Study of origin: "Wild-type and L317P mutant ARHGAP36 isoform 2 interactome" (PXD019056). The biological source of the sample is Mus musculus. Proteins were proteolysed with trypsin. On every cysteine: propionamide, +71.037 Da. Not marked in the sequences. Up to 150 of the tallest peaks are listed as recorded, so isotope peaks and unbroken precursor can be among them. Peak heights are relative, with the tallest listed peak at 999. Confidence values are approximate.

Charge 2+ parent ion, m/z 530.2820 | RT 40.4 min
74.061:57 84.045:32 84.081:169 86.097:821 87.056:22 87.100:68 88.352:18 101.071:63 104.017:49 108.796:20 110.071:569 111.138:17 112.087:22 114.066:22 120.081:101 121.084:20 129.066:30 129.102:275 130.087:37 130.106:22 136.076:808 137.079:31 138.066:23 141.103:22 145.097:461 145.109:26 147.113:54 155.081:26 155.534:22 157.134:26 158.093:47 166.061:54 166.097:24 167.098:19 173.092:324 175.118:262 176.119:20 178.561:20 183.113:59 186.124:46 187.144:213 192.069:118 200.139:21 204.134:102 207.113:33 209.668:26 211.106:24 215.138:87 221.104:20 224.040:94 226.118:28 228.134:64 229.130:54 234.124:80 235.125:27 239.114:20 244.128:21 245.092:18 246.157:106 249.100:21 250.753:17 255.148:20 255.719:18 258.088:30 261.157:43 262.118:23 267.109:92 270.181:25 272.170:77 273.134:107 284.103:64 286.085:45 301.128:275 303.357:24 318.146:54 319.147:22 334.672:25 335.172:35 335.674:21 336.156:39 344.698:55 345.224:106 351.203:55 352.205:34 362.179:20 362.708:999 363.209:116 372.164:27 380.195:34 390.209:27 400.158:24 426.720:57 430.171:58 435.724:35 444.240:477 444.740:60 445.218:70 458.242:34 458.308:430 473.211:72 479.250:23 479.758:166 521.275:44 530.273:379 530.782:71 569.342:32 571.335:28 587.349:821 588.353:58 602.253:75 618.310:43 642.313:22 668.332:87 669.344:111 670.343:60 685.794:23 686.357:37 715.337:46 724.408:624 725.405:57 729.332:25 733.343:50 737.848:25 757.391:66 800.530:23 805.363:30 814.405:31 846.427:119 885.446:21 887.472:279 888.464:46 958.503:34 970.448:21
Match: TAYHELVAR
Chance of being right: 0.99
Also possible: none
Precursor error: -1.4 ppm
Bonds covered: 8 of 8
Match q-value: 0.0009
Protein: Rho GTPase-activating protein 36 (Arhgap36, B1AUC7)
Protein positions: 54-62
Taxon: Mus musculus
Cleavage: one end was not made by the enzyme
Order not shown by the fragments: none
Marked peaks: 74.06 [a1] | 84.05 [imm E-H2O] | 86.10 [imm L/I] | 87.10 [imm L/I M+1] | 110.07 [imm H] | 112.09 [imm R-NH3] | 136.08 [imm Y] | 137.08 [imm Y M+1] | 145.10 [a2] | 155.08 [b2-H2O] | 158.09 [y1-NH3] | 173.09 [b2] | 175.12 [y1] | 229.13 [y2-NH3] | 239.11 [internal-HE-CO] | 246.16 [y2] | 249.10 [internal-HE-H2O] | 267.11 [internal-HE] | 273.13 [internal-YH-CO] | 301.13 [internal-YH] | 318.15 [b3-H2O] | 319.15 [b3-H2O M+1] | 336.16 [b3] | 345.22 [y3] | 362.71 [y6++] | 363.21 [y6++ M+1] | 372.16 [internal-AYH] | 430.17 [internal-YHE] | 435.72 [y7-NH3++] | 444.24 [y7++] | 444.74 [y7++ M+1] | 445.22 [a4] | 458.31 [y4] | 473.21 [b4] | 479.76 [y8++] | 521.28 [precursor-H2O++] | 569.34 [y5-H2O] | 587.35 [y5] | 588.35 [y5 M+1] | 602.25 [b5] | 715.34 [b6] | 724.41 [y6] | 725.41 [y6 M+1] | 814.41 [b7] | 885.45 [b8] | 887.47 [y7] | 958.50 [y8]